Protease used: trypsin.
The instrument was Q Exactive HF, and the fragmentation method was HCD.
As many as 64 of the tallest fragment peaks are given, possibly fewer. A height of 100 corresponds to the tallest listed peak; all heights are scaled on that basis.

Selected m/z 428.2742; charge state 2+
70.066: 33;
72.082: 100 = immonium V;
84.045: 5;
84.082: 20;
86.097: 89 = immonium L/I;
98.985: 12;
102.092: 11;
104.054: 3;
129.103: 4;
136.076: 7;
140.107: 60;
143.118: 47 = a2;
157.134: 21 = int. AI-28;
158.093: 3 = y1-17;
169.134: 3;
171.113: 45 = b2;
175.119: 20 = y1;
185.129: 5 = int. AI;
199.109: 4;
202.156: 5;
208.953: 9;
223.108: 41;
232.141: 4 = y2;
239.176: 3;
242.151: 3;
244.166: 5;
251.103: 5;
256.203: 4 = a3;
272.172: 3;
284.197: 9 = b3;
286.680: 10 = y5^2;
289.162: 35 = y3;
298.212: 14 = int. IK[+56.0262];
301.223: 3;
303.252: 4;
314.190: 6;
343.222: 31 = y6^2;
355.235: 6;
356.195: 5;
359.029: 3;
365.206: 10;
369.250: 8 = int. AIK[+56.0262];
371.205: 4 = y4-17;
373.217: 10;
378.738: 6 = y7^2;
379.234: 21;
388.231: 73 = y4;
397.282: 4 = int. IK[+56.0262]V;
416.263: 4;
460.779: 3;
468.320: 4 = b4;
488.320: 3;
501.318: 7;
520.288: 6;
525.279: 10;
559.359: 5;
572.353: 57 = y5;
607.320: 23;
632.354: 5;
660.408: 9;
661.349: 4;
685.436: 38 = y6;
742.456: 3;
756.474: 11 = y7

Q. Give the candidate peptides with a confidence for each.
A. VAIK[+56.0262]VGGR (highly likely)

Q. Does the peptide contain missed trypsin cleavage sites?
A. No site was missed.

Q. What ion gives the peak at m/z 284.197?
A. m/z 284.197 is due to b3, that is, the first 3 residues (VAI), charge 1+.